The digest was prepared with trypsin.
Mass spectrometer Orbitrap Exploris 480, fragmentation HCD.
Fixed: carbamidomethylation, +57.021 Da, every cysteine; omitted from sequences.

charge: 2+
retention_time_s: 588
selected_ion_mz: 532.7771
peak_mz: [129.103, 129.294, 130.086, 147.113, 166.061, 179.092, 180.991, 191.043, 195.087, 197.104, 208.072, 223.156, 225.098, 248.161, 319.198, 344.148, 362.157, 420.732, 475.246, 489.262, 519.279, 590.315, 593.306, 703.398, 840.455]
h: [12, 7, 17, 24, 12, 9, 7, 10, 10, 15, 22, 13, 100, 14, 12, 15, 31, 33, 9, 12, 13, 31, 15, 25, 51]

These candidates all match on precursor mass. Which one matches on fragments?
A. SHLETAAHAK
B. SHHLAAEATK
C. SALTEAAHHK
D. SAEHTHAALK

Candidate B.

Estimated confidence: almost certain
Ion assignments: y1 (147.113); y2 (248.161); y3 (319.198); y5 (519.279); y6 (590.315); y7 (703.398); y8 (840.455); y8^2 (420.732); y9^2 (489.262); b2 (225.098); b3 (362.157); b4 (475.246); y1-18 (129.103); y1-17 (130.086); b3-18 (344.148); a2 (197.104)